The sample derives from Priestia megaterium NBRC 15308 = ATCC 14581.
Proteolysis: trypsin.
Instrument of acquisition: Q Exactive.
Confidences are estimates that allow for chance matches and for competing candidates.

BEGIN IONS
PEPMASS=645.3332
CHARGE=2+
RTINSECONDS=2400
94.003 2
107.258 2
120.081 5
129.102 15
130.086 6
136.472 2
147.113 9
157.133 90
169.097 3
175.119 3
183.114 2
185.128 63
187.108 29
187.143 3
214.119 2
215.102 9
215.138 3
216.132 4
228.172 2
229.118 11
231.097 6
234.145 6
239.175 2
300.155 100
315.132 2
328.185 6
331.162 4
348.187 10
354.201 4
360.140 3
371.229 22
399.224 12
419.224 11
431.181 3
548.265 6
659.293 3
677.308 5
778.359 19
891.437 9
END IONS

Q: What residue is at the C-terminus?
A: Lysine, K.

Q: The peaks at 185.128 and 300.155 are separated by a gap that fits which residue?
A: For a gap of 115.027, the match is aspartate (D), with residue mass 115.027.

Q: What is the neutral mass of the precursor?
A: Mass (neutral) 1288.652 Da, computed as (m/z − 1.00728) × 2.

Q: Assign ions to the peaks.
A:
147.113  y(1) +K
234.145  y(2) +S
348.187  y(3) +N
419.224  y(4) +A
548.265  y(5) +E
677.308  y(6) +E
778.359  y(7) +T
891.437  y(8) +I
185.128  b(2) +AL
300.155  b(3) +D
399.224  b(4) +V
129.102  y(1)-H2O
130.086  y(1)-NH3
216.132  y(2)-H2O
331.162  y(3)-NH3
659.293  y(6)-H2O
157.133  a(2)
371.229  a(4)
187.108  internal DV-CO
187.143  internal IT-CO
215.102  internal DV
215.138  internal IT
229.118  internal LD
231.097  internal TE
328.185  internal LDV
360.140  internal TEE

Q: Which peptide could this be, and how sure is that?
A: ALDVITEEANSK, probability 99%